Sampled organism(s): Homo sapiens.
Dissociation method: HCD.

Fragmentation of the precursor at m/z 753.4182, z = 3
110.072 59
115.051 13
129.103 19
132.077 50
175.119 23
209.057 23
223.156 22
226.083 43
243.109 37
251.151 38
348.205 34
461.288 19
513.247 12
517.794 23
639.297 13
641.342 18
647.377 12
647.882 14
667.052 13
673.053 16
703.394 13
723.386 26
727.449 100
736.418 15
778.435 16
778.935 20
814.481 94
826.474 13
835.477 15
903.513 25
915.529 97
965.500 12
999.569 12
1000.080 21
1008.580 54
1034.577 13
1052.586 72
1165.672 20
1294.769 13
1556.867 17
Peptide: NQPLHIFDKLHTSPLTQIR, probability 99%
Mods: none
Formula: C102H164N30O28
Calculated mass: 2257.2331 Da
Intensity explained: 77%
Cleavages seen: 10 of 18
Measured neutral mass: 2257.233 Da
Fragment ions:
| m/z | ion |
|---|---|
| 175.12 | y(1) |
| 727.45 | y(6) |
| 814.48 | y(7) |
| 915.53 | y(8) |
| 1052.59 | y(9) |
| 1165.67 | y(10) |
| 778.44 | y(13)^2+ |
| 903.51 | y(15)^2+ |
| 1008.58 | y(17)^2+ |
| 243.11 | b(2) |
| 703.39 | b(6) |
| 965.50 | b(8) |
| 1034.58 | y(9)-18 |
| 517.79 | y(9)-18^2+ |
| 826.47 | y(14)-17^2+ |
| 999.57 | y(17)-18^2+ |
| 226.08 | b(2)-17 |
| 223.16 | internal LH-28 |
| 251.15 | internal LH |
| 348.21 | internal PLH |
| 461.29 | internal PLHI |
| 513.25 | internal HIFD |
| 723.39 | internal PLHIFD |
| 110.07 | Imm-H |
| 778.94 | y(13)^2+ M+1 |